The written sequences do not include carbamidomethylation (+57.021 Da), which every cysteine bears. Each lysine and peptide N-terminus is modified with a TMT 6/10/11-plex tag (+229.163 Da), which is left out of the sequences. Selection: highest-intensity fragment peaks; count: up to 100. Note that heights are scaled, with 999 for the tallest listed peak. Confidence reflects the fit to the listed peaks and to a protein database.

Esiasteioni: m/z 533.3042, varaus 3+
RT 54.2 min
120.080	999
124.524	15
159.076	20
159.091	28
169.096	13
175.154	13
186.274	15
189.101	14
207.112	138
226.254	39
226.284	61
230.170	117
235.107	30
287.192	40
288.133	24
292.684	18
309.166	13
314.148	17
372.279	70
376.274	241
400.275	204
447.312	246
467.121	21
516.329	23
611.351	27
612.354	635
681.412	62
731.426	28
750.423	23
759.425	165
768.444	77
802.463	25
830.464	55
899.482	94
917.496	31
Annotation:
376.274	y1
447.312	y2
681.412	y4
768.444	y5
287.192	b1
400.275	b2
612.354	b4
759.425	b5
830.464	b6
917.496	b7
516.329	y3-H2O
899.482	b7-H2O
372.279	a2
731.426	a5
802.463	a6
159.076	internal-AS
207.112	internal-SF-CO
235.107	internal-SF
120.080	imm(F)
230.170	tag ion
Peptide call: GLPDFASFSAK
Match confidence: almost certain, 99%
Modifications: only the fixed ones
Molecular formula: C69[13C]8H118N14[15N]2O20
Theoretical neutral mass: 1596.8917 Da
Mass error: -0.6 ppm
Explained intensity: 91%
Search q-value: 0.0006
Organism: Homo sapiens
Precursor neutral mass: 1596.891 Da

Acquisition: Biological source: Homo sapiens. The study examines how the kinase MST4 drives osteosarcoma cell proliferation. SaOS-2 osteosarcoma cells overexpressing MST4 were compared with empty-vector control cells (three dish replicates each) by TMT-labelled quantitative proteomics, with follow-up PRM validation and siRNA knockdown of candidate proteins. Digestion: trypsin. Note that the data were acquired on Orbitrap Fusion with HCD fragmentation.